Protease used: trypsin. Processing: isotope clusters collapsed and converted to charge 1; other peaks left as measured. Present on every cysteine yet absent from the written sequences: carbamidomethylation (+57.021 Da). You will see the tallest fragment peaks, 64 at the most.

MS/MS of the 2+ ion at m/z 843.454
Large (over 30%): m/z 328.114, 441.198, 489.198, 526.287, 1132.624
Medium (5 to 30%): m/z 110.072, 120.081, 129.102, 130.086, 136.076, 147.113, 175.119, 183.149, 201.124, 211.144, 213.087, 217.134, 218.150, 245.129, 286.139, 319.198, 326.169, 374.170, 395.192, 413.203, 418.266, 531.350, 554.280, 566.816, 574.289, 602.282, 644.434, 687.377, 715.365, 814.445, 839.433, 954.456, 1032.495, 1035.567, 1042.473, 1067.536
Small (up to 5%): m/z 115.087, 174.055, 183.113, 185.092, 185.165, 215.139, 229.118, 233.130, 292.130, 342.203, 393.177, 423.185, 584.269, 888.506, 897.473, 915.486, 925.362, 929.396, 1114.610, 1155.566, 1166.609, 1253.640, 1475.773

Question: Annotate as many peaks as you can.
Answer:
m/z 120.081: F immonium
m/z 129.102: y1-18
m/z 130.086: y1-17
m/z 147.113: y1
m/z 183.149: a2
m/z 185.092: int. PD-28
m/z 201.124: y2-17
m/z 211.144: b2
m/z 213.087: int. PD
m/z 217.134: int. PF-28
m/z 218.150: y2
m/z 229.118: int. DL
m/z 245.129: int. PF
m/z 319.198: y3
m/z 326.169: b3
m/z 328.114: int. PDD
m/z 342.203: int. DIL
m/z 374.170: int. PFE
m/z 413.203: a4
m/z 418.266: y4
m/z 423.185: b4-18
m/z 441.198: b4
m/z 489.198: int. PFED
m/z 526.287: a5
m/z 531.350: y5
m/z 554.280: b5
m/z 566.816: y10^2+
m/z 602.282: int. PFEDI
m/z 644.434: y6
m/z 715.365: int. PFEDIL
m/z 888.506: y8
m/z 1035.567: y9
m/z 1042.473: b9
m/z 1114.610: y10-18
m/z 1132.624: y10
m/z 1155.566: b10
m/z 1475.773: y13

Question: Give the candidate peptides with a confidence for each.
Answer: {"LPDDLPFEDILVTAK": 0.99}

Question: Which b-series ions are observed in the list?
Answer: b2, b3, b4, b5, b9 and b10.

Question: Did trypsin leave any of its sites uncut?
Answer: Missed cleavages: none.